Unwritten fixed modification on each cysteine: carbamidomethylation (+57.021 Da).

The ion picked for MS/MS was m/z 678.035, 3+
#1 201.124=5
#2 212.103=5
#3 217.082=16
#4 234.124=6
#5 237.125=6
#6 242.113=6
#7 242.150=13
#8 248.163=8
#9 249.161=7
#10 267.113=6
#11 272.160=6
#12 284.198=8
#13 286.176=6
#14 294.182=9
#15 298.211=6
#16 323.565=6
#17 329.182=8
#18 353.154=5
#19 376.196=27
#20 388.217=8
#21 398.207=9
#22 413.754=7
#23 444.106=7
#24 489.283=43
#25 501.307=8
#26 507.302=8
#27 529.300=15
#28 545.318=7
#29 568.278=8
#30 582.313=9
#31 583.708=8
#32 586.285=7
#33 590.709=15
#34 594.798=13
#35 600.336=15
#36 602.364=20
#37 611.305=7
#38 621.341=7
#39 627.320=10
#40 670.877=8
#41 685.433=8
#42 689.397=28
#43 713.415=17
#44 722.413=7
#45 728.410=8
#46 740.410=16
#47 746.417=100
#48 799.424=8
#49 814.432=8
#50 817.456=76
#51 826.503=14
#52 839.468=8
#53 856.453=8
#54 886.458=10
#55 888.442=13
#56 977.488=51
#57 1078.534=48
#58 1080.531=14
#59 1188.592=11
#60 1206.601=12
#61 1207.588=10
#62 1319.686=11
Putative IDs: {"IAIGSTGLLQTCAGSLINSR": "high, 99%"}
Mods: only the fixed ones
Molecular formula: C85H150N26O29S
Matched intensity: 61%
Bond coverage: 12 of 19
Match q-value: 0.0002
Source protein: Chymotrypsin BII-like (LOC113520178, A0ABM3N4F6)
Neutral mass: 2031.083 Da
Annotated peaks:
201.124,internal SL
242.150,internal LQ
272.160,internal TGL
284.198,internal GLL
298.211,b3
329.182,internal AIGS
376.196,y3
489.283,y4
594.798,y11-H2O^2
600.336,b7
602.364,y5
689.397,y6
713.415,b8
728.410,y7-H2O
746.417,y7
817.456,y8
826.503,b9
977.488,y9
1078.534,y10
1188.592,y11-H2O
1206.601,y11
1319.686,y12

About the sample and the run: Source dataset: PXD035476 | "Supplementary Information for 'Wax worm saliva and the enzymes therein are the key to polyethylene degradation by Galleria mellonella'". The sample was obtained from Galleria mellonella. Sample conditions: material: saliva; time: larva; medium: beeswax. Protease for the digest: trypsin. Note that the instrument was Q Exactive HF.